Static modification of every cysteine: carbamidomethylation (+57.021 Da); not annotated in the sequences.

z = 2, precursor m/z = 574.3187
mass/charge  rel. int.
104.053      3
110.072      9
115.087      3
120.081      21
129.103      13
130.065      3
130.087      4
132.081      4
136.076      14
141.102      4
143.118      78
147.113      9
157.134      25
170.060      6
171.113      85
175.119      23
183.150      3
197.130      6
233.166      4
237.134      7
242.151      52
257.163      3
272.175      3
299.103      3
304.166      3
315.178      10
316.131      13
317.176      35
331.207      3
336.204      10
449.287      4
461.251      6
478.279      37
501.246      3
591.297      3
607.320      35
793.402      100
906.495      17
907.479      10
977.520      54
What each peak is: 175.119 y(1) +R; 331.207 y(3) +GV; 478.279 y(4) +F; 607.320 y(5) +E; 304.166 y(5)++; 793.402 y(6) +W; 977.520 y(8) +AI; 171.113 b(2) +AV; 242.151 b(3) +A; 257.163 y(2)-NH3; 461.251 y(4)-NH3; 143.118 a(2); 316.131 int(WE); 120.081 imm F
ID: AVAIWEFGVR
Match confidence: very strong, 99%
Other candidates: none
Modified residues: none; Molecular formula: C55H82N14O13; Precursor mass error: +3.7 ppm; Protein match: Efflux ABC transporter, permease protein (FUT82_12185, A0A0B7GX42); Position in protein: 210-219; Measured neutral mass: 1146.623 Da

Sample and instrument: The sample was digested using trypsin. Tandem mass spectra were obtained on Q Exactive.